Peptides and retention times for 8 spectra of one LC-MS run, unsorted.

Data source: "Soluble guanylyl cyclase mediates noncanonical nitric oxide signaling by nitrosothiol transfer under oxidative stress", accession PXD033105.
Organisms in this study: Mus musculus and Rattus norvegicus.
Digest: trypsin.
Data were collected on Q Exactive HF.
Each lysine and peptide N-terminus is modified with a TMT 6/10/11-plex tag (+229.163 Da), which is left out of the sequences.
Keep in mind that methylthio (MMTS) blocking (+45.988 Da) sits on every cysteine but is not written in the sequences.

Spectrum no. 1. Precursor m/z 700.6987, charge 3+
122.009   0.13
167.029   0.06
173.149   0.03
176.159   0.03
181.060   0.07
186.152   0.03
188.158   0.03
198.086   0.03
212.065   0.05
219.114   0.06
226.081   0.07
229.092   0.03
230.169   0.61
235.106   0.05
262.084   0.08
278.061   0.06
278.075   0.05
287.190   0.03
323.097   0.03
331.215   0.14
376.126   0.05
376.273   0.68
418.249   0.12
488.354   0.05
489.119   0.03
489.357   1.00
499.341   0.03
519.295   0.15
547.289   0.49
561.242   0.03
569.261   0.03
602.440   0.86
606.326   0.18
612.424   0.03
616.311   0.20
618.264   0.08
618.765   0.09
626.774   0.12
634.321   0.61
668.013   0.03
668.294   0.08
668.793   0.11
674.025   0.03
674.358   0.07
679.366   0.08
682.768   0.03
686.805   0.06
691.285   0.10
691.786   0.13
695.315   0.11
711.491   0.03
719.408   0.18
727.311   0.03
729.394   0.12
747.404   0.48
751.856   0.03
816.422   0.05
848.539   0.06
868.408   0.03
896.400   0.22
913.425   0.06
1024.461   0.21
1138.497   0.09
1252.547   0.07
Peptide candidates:
  TSESLCQNNM[Oxidation]VILK | 0.99
Explained peaks:
y1	376.273
y2	489.357
y3	602.440
y5	848.539
b1	331.215
b2	418.249
b3	547.289
b4	634.321
b5	747.404
b6	896.400
b7	1024.461
b8	1138.497
b9	1252.547
b4-H2O	616.311
b5-H2O	729.394
a3	519.295
a4	606.326
a5	719.408
a6	868.408
parent-CH4SO 3+	679.366
NN internal	229.092
NM[Oxidation] internal	262.084
CQ internal	278.061
NNM[Oxidation] internal	376.126
cleaved tag	230.169
RT: 158.3 min

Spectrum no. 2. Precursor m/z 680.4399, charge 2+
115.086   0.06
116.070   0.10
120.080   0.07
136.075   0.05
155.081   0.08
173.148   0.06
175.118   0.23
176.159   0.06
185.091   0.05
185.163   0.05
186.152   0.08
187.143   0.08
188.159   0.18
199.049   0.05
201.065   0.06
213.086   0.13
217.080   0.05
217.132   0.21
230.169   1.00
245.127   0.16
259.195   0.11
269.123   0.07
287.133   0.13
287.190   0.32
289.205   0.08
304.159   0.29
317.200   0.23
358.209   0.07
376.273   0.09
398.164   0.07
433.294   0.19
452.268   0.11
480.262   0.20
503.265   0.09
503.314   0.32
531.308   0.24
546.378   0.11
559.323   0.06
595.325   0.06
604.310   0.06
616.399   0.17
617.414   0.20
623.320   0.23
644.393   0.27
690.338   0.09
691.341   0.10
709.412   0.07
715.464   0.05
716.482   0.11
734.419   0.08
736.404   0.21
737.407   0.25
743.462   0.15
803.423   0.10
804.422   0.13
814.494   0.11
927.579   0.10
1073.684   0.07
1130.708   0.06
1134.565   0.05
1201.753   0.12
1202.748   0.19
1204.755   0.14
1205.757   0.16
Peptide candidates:
  GPFLVALGK | 0.99
Explained peaks:
y1	376.273
y2	433.294
y3	546.378
y4	617.414
y5	716.482
y8	1073.684
b1	287.190
b3	531.308
b4	644.393
b5	743.462
b6	814.494
b7	927.579
a1	259.195
a3	503.314
a4	616.399
a5	715.464
PFL internal	358.209
imm(F)	120.080
cleaved tag	230.169
RT: 167.2 min

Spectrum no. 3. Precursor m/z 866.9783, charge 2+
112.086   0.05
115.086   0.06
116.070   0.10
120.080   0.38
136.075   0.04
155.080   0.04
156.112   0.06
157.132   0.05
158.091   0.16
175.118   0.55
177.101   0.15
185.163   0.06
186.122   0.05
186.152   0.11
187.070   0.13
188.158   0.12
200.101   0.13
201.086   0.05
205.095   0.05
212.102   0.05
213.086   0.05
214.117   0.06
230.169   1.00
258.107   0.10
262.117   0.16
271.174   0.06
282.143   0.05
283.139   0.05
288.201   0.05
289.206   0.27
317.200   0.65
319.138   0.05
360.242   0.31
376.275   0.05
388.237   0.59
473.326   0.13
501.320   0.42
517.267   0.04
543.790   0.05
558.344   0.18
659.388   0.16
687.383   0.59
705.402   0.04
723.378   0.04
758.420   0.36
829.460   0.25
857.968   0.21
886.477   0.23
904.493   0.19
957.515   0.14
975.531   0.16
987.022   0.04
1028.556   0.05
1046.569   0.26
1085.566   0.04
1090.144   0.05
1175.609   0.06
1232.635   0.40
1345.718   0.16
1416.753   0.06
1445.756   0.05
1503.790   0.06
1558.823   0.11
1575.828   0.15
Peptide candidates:
  SALGEAAGAAGFNVLR | 0.99
Explained peaks:
y1	175.118
y2	288.201
y6	705.402
y9	904.493
y10	975.531
y11	1046.569
y12	1175.609
y14	1345.718
y15	1416.753
b1	317.200
b2	388.237
b3	501.320
b4	558.344
b5	687.383
b6	758.420
b7	829.460
b8	886.477
b9	957.515
b10	1028.556
b11	1085.566
b12	1232.635
b14	1445.756
b15	1558.823
y1-NH3	158.091
y2-NH3	271.174
a1	289.206
a2	360.242
a3	473.326
a5	659.388
parent-H2O 2+	857.968
GF-CO internal	177.101
NV-CO internal	186.122
GE internal	187.070
AAG internal	200.101
EA internal	201.086
GF internal	205.095
NV internal	214.117
GEA internal	258.107
FN internal	262.117
GFN internal	319.138
imm(R-NH3)	112.086
imm(F)	120.080
cleaved tag	230.169
RT: 164.1 min

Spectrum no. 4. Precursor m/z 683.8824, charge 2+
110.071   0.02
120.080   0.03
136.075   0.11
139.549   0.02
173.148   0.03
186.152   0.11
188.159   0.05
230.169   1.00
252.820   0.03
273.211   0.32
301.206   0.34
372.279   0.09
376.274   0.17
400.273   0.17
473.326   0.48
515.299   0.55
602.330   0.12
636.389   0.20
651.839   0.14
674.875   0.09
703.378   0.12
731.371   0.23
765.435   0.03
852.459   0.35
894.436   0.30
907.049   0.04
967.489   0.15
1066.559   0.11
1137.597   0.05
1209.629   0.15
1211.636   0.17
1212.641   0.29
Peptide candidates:
  AVDSEYPK | 0.99
Explained peaks:
y1	376.274
y2	473.326
y3	636.389
y4	765.435
y5	852.459
y6	967.489
y7	1066.559
b1	301.206
b2	400.273
b3	515.299
b4	602.330
b5	731.371
b6	894.436
a1	273.211
a2	372.279
a5	703.378
parent-H2O 2+	674.875
imm(Y)	136.075
cleaved tag	230.169
RT: 92.6 min

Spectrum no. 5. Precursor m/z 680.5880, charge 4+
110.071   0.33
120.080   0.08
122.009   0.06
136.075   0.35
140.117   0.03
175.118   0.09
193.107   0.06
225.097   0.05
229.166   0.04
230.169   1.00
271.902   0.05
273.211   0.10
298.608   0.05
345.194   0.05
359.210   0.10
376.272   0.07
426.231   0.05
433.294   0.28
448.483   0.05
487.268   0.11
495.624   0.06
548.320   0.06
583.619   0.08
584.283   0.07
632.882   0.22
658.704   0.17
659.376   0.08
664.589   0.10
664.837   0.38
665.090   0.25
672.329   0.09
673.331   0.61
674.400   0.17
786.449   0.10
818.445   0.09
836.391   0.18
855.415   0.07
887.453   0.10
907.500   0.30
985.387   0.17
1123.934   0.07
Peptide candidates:
  EQADYCVSHM[Oxidation]KPYVDGK | 0.99
Explained peaks:
y1	376.272
y2	433.294
y3	548.320
y6	907.500
y7 2+	632.882
y10 2+	818.445
b1	359.210
b2	487.268
b4	673.331
b5	836.391
b6	985.387
y10-CH4SO 2+	786.449
parent-CH4SO 4+	664.589
SH internal	225.097
imm(H)	110.071
imm(Y)	136.075
cleaved tag	230.169
RT: 118.9 min

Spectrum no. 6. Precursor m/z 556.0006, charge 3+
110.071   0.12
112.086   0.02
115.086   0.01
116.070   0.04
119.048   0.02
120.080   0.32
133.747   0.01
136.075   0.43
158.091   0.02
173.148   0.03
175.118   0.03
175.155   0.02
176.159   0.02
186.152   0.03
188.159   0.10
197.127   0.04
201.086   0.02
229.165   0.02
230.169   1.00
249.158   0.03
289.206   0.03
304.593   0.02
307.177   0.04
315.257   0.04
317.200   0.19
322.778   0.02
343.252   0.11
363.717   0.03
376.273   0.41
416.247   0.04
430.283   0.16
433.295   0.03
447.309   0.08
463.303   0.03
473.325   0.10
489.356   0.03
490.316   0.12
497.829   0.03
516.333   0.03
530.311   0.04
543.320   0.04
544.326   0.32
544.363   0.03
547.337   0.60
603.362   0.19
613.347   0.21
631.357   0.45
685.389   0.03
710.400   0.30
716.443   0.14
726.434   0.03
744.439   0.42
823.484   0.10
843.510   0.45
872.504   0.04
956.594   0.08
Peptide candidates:
  SLNSLVLYGNK | 0.99
Explained peaks:
y1	376.273
y2	490.316
y3	547.337
y4	710.400
y5	823.484
b1	317.200
b2	430.283
b3	544.326
b4	631.357
b5	744.439
b6	843.510
b7	956.594
y3-NH3	530.311
b4-H2O	613.347
b5-H2O	726.434
a1	289.206
a3	516.333
a4	603.362
a5	716.443
imm(Y)	136.075
cleaved tag	230.169
RT: 162.6 min

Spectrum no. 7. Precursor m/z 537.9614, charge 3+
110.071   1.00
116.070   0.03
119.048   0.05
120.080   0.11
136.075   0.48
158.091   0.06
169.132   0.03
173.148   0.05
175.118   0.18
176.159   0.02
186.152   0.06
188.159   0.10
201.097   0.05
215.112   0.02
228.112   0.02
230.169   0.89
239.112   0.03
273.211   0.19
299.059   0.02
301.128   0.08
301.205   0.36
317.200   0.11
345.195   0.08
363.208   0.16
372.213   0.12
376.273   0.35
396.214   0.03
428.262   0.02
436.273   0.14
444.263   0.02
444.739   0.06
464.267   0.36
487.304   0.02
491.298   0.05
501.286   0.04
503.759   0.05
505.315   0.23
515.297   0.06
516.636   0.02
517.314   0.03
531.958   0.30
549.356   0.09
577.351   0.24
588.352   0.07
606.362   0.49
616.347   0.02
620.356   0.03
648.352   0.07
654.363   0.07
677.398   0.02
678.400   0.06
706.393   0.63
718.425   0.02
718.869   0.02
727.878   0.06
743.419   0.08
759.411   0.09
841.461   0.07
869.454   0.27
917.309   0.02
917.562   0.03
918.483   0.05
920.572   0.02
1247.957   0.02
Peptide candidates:
  AYLEYHTEK | 0.99
Explained peaks:
y1	376.273
y2	505.315
y3	606.362
y4	743.419
y4 2+	372.213
b1	301.205
b2	464.267
b3	577.351
b4	706.393
b5	869.454
b6 2+	503.759
y2-H2O	487.304
y3-H2O	588.352
y4-H2O 2+	363.208
y5-H2O 2+	444.739
a1	273.211
a2	436.273
a3	549.356
a4	678.400
a5	841.461
parent-H2O 3+	531.958
HT internal	239.112
YH internal	301.128
imm(H)	110.071
imm(Y)	136.075
cleaved tag	230.169
RT: 98.0 min

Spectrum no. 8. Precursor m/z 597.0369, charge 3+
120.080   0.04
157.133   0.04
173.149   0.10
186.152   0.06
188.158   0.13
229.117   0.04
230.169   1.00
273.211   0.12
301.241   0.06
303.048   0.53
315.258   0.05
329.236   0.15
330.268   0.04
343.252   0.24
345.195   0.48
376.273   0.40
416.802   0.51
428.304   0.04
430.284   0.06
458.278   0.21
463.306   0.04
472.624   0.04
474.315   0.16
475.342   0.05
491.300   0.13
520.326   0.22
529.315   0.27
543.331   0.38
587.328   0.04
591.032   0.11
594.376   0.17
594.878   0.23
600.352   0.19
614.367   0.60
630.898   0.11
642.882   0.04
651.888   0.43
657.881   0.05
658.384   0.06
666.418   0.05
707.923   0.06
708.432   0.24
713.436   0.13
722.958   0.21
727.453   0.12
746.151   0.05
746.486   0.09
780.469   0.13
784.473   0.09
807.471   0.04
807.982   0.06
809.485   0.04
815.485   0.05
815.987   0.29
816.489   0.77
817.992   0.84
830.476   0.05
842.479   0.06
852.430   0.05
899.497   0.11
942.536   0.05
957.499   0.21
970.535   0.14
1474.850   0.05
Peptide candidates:
  DLAALEDKVK | 0.99
Explained peaks:
y1	376.273
y2	475.342
y3 2+	416.802
y4 2+	474.315
y7 2+	630.898
y8 2+	666.418
y9 2+	722.958
b1	345.195
b2	458.278
b3	529.315
b4	600.352
b5	713.436
b6	842.479
b7	957.499
b8 2+	657.881
a2	430.284
parent-H2O 3+	591.032
cleaved tag	230.169
b8 2+ M+1	658.384
RT: 150.4 min